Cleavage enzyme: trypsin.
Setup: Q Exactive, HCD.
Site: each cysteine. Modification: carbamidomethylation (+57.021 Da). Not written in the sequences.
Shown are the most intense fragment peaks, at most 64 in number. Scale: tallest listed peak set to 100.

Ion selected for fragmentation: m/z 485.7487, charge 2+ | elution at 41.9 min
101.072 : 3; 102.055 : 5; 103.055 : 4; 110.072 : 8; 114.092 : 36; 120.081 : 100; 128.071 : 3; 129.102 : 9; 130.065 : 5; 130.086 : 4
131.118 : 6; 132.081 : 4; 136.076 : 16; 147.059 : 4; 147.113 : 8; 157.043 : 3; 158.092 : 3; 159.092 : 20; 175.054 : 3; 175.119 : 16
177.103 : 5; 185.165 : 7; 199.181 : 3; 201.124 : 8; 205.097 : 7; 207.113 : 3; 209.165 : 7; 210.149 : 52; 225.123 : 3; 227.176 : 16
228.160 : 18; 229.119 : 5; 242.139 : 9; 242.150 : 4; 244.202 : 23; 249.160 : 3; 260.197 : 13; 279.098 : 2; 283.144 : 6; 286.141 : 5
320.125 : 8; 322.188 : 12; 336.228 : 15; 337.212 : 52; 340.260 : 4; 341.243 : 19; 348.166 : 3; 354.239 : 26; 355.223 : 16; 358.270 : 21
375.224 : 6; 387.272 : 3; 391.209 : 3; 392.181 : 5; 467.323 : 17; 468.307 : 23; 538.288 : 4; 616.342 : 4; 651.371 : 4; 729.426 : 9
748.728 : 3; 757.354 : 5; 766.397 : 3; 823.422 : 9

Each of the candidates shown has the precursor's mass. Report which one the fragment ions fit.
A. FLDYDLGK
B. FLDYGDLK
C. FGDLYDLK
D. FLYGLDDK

Option C, FGDLYDLK. How many b and y ions match? 2 for A, 4 for B, 9 for C and 2 for D.

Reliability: 99%
Explained peaks: 120.081 = Imm-F | 136.076 = Imm-Y | 260.197 = y2 | 129.102 = y1-H2O | 823.422 = y7 | 147.113 = y1 | 320.125 = b3 | 205.097 = b2 | 375.224 = y3 | 286.141 = internal GDL | 177.103 = a2 | 392.181 = internal DLY | 538.288 = y4 | 651.371 = y5 | 130.086 = y1-NH3 | 766.397 = y6